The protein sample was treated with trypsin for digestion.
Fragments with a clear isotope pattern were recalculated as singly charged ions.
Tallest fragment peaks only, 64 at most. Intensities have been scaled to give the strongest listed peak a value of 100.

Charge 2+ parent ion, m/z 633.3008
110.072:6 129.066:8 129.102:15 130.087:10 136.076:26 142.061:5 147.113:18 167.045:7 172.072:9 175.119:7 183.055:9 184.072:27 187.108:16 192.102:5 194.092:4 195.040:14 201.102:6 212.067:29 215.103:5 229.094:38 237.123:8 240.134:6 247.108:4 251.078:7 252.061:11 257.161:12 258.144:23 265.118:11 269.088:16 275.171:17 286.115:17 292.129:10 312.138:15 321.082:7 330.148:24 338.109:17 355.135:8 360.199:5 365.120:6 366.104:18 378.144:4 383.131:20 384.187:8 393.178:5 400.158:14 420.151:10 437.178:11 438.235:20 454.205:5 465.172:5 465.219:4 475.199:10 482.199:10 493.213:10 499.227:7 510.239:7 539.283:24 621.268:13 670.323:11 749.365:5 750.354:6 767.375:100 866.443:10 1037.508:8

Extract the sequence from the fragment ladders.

A neutral mass of 1264.587 Da follows from the precursor at m/z 633.3008 with charge 2+.

With water plus a proton (19.018) as the starting point, the y ladder from the C-terminus reads:
y1 147.113: +128.095 = K
y2 275.171: +128.058 = Q
y3 438.235: +163.064 = Y
y4 539.283: +101.048 = T
y5 670.323: +131.040 = M
y6 767.375: +97.052 = P
y7 866.443: +99.068 = V
y9 1037.508: +171.065 = possibly G + N
Subtract the last y ion from the whole peptide (MH+): 228.09 = possibly M + P, or N + N

b ladder as read from the N-terminus, with a proton (1.007) as the base:
b2 229.094: +228.087 = possibly M + P, or N + N
b3 286.115: +57.021 = G
b4 400.158: +114.043 = N
b5 499.227: +99.069 = V

Partial sequence: [228.087 Da]GNVPMTYQK.

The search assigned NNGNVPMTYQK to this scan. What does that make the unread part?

228.087: NN, 228.086 by calculation
The peptide's calculated mass is 1264.587 Da.

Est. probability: 0.99
Fragment ions: 767.375 (y6+); 229.094 (b2+); 212.067 (b2-NH3+); 136.076 (Y immonium); 539.283 (y4+); 330.148 (int(PMT)); 258.144 (y2-NH3+); 383.131 (b4-NH3+); 438.235 (y3+); 147.113 (y1+); 286.115 (b3+); 275.171 (y2+); 269.088 (b3-NH3+); 129.102 (y1-H2O+); 312.138 (int(PMT-H2O)); 400.158 (b4+); 621.268 (int(PMTYQ)); 257.161 (y2-H2O+); 670.323 (y5+); 265.118 (int(TY)); 130.087 (y1-NH3+); 482.199 (b5-NH3+); 493.213 (int(PMTY)); 866.443 (y7+); 292.129 (int(YQ)); 172.072 (int(NG)); 237.123 (int(TY-CO)); 1037.508 (y9+); 499.227 (b5+); 750.354 (y6-NH3+); 749.365 (y6-H2O+); 393.178 (int(TYQ)); 247.108 (int(TY-H2O))